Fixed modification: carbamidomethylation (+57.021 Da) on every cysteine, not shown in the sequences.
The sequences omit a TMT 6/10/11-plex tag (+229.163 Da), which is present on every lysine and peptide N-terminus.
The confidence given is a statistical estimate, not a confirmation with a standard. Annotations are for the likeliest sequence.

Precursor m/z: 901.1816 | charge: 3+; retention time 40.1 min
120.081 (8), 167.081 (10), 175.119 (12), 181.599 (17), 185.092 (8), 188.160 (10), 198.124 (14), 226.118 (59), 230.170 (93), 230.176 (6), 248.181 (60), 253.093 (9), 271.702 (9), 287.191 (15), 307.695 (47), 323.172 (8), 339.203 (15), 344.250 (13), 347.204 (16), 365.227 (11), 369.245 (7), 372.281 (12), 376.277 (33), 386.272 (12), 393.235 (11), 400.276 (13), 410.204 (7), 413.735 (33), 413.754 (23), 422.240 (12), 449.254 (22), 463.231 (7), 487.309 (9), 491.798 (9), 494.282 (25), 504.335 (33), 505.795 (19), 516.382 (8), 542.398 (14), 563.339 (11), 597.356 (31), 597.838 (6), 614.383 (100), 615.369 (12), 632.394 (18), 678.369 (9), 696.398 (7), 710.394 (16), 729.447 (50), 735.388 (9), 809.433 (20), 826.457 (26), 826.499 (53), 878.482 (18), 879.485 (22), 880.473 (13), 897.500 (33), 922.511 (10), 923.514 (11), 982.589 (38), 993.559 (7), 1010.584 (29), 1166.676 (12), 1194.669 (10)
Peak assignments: 376.277 is y1 +K; 504.335 is y2 +Q; 632.394 is y3 +Q; 729.447 is y4 +P; 365.227 is y4++; 826.499 is y5 +P; 413.754 is y5++; 386.272 is b1 +R; 614.383 is b3 +LD; 307.695 is b3++; 826.457 is b5 +PD; 413.735 is b5++; 897.500 is b6 +A; 449.254 is b6++; 1010.584 is b7 +I; 505.795 is b7++; 1194.669 is b9 +PS; 597.838 is b9++; 710.394 is b11++ +PQ; 487.309 is y2-NH3; 615.369 is y3-NH3; 597.356 is b3-NH3; 809.433 is b5-NH3; 879.485 is b6-H2O; 880.473 is b6-NH3; 993.559 is b7-NH3; 982.589 is a7; 1166.676 is a9; 167.081 is int(PS-H2O); 185.092 is int(PS); 198.124 is int(PQ-CO); 226.118 is int(PQ); 323.172 is int(PPQ); 339.203 is int(PQL); 410.204 is int(PSPQ); 230.170 is intact tag
Best match: RLDPDAIPSPQLTELPPQQK
ID confidence: 99%
PTMs: only the fixed ones
Calculated mass: 2700.5216 Da
Explained intensity: 72%
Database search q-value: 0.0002
Source protein: SEC24 homolog C, COPII coat complex component (Sec24c, A0A0G2K626)
Precursor neutral mass: 2700.523 Da
Stretches of unproven order: L2-D3, P4-D5, P8-S9, P10-Q11, L12-L15

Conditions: Origin (species): Rattus norvegicus. Conditions of this sample: material: whole brain. Proteins were cut into peptides with trypsin. These are HCD spectra acquired on Orbitrap Fusion.